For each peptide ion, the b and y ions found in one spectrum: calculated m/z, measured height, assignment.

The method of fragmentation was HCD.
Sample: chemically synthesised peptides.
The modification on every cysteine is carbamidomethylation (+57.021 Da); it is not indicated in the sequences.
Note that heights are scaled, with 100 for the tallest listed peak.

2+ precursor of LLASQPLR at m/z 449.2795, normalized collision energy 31
175.1190=7% (y1),227.1754=21% (b2),298.2125=2% (b3),385.2558=16% (y3),513.3143=5% (y4),
600.3464=28% (y5),671.3835=100% (y6),784.4676=14% (y7)

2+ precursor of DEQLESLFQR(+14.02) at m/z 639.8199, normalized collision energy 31
189.1346=12% (y1),245.0768=39% (b2),317.1932=12% (y2),373.1354=60% (b3),464.2616=34% (y3),
486.2195=12% (b4),577.3456=19% (y4),615.2620=3% (b5),664.3777=77% (y5),702.2941=1% (b6),
793.4203=100% (y6),906.5043=67% (y7),1034.5629=13% (y8)

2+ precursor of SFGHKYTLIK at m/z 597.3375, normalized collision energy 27
147.1128=81% (y1),235.1077=15% (b2),260.1969=36% (y2),292.1292=7% (b3),373.2809=5% (y3),
429.1881=23% (b4),451.7766=40% (y7²⁺),467.7427=36% (b8²⁺),474.3286=8% (y4),480.2873=100% (y8²⁺),
524.2847=28% (b9²⁺),553.8215=26% (y9²⁺),557.2831=19% (b5),637.3920=27% (y5),720.3464=8% (b6),
765.4869=35% (y6),821.3940=11% (b7),902.5458=8% (y7),934.4781=53% (b8),959.5673=34% (y8),
1047.5621=61% (b9)

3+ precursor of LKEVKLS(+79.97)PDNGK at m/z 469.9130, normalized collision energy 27
147.1128=12% (y1),204.1343=11% (y2),242.1863=32% (b2),265.6321=6% (y5²⁺),299.6998=2% (b5²⁺),
318.1772=29% (y3),356.2418=4% (b6²⁺),371.2289=9% (b3),405.6733=5% (y7²⁺),433.2041=5% (y4),
439.7410=2% (b7²⁺),469.7208=31% (y8²⁺),519.2550=29% (y9²⁺),530.2569=63% (y5),545.7808=8% (b9²⁺),
583.7763=100% (y10²⁺),598.3923=6% (b5),631.3130=4% (b11²⁺),647.8238=63% (y11²⁺),697.2552=14% (y6),
810.3394=14% (y7),938.4343=10% (y8),1037.5027=2% (y9)

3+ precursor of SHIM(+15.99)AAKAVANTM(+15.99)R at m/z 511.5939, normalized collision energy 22
225.0982=50% (b2),338.1823=20% (b3),413.7156=30% (b8²⁺),463.2498=30% (b9²⁺),498.7684=20% (b10²⁺),
537.2449=20% (y4),598.2997=30% (y11²⁺),608.2820=50% (y5),627.2919=20% (b6),654.8417=100% (y12²⁺),
707.3505=20% (y6),755.3868=10% (b7),778.3876=10% (y7)

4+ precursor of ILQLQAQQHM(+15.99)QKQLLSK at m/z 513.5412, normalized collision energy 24
227.1754=33% (b2),234.1448=3% (y2),355.2340=9% (b3),485.9294=3% (y12³⁺),528.6156=6% (y13³⁺),
564.8134=3% (y9²⁺),566.3103=39% (y14³⁺),604.3162=14% (b10²⁺),608.9965=100% (y15³⁺),628.8427=5% (y10²⁺),
635.6840=2% (b16³⁺),646.6912=62% (y16³⁺),692.8719=5% (y11²⁺),728.3904=17% (y12²⁺),792.4197=12% (y13²⁺),
848.9618=16% (y14²⁺)

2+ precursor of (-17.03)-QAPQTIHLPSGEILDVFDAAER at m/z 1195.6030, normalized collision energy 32
175.1190=11% (y1),280.1292=1% (b3),304.1616=2% (y2),375.1987=3% (y3),408.1878=8% (b4),
446.2358=45% (y4),509.2354=26% (b5),561.2627=4% (y5),622.3195=7% (b6),708.3311=6% (y6),
759.3784=100% (b7),759.8754=3% (y14²⁺),807.3995=26% (y7),816.4174=2% (y15²⁺),872.4625=52% (b8),
884.9468=12% (y16²⁺),922.4265=5% (y8),941.4889=1% (y17²⁺),992.0128=2% (y18²⁺),1035.5105=4% (y9),
1056.5472=1% (b10),1104.5684=4% (y20²⁺),1148.5946=4% (y10),1242.6113=2% (b12),1334.6587=3% (y12),
1355.6954=2% (b13),1421.6907=3% (y13),1518.7434=89% (y14),1583.8064=4% (b15),1631.8275=14% (y15),
1768.8865=10% (y16),1944.9702=1% (b18)

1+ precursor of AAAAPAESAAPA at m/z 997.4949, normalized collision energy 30
187.1077=30% (y2),214.1186=25% (b3),285.1557=36% (b4),382.2085=24% (b5),453.2456=18% (b6),
582.2882=33% (b7),669.3203=100% (b8),713.3464=21% (y8),740.3574=85% (b9),811.3945=34% (b10)

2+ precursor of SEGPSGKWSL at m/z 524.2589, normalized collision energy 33
132.1019=40% (y1),217.0819=100% (b2),219.1339=35% (y2),274.1034=22% (b3),371.1561=1% (b4),
387.7109=69% (y7²⁺),405.2133=9% (y3),415.1956=1% (b8²⁺),416.2216=16% (y8²⁺),458.1881=1% (b5),
458.7116=1% (b9²⁺),533.3082=11% (y4),590.3297=30% (y5),643.3046=14% (b7),677.3617=62% (y6),
774.4145=30% (y7),829.3839=14% (b8),831.4359=73% (y8),916.4159=8% (b9)

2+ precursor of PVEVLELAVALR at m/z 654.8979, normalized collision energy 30
175.1190=7% (y1),197.1284=66% (b2),288.2030=5% (y2),326.1711=86% (b3),359.2401=13% (y3),
425.2395=54% (b4),458.3085=14% (y4),529.3456=32% (y5),538.3235=14% (b5),642.4297=36% (y6),
667.3661=12% (b6),771.4723=73% (y7),780.4502=4% (b7),851.4873=4% (b8),884.5564=92% (y8),
950.5557=3% (b9),983.6248=55% (y9),1112.6674=100% (y10),1211.7358=20% (y11)

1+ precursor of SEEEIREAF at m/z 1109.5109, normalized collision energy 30
217.0819=19% (b2),346.1245=22% (b3),475.1671=51% (b4),588.2512=10% (b5),635.3511=100% (y5),
744.3522=36% (b6),764.3937=25% (y6),873.3948=18% (b7),893.4363=45% (y7),944.4319=27% (b8)